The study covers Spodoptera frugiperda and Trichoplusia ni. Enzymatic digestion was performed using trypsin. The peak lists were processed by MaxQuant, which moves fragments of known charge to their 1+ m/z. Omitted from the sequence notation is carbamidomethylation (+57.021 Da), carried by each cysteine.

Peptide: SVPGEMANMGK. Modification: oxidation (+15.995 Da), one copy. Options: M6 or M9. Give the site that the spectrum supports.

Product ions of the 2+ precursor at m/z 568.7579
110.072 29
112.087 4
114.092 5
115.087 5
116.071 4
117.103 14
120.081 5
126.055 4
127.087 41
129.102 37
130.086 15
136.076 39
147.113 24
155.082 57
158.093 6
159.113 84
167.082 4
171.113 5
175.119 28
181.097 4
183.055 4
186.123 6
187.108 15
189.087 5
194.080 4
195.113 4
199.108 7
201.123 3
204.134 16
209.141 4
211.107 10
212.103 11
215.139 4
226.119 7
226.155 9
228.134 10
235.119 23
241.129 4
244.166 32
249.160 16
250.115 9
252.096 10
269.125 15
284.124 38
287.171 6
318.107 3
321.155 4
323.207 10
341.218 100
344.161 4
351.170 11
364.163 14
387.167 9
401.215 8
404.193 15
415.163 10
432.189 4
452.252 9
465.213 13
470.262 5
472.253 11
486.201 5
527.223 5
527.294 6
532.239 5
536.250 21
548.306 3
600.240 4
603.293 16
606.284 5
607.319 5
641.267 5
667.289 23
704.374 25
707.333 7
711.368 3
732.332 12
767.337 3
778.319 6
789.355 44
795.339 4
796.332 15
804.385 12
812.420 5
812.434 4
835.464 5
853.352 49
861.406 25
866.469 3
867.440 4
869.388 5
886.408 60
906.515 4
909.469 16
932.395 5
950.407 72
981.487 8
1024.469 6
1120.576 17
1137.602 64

Ion(s) y3+ at 351.170, y4+ at 465.213 and y5+ at 536.250: match for M9, no match for M6. The site is M9: SVPGEMANM[Oxidation]GK.

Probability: 0.99
Assignments:
  129.102 y1-H2O+
  130.086 y1-NH3+
  147.113 y1+
  159.113 a2+
  186.123 y2-H2O+
  187.108 b2+
  204.134 y2+
  284.124 int(PGE)
  287.171 y3-CH4SO+
  351.170 y3+
  401.215 y4-CH4SO+
  415.163 int(PGEM)
  465.213 y4+
  472.253 y5-CH4SO+
  486.201 int(PGEMA)
  536.250 y5+
  600.240 int(PGEMAN)
  603.293 y6-CH4SO+
  667.289 y6+
  732.332 y7-CH4SO+
  778.319 y7-H2O+
  789.355 y8-CH4SO+
  796.332 y7+
  853.352 y8+
  869.388 b9-CH4SO+
  886.408 y9-CH4SO+
  932.395 y9-H2O+
  950.407 y9+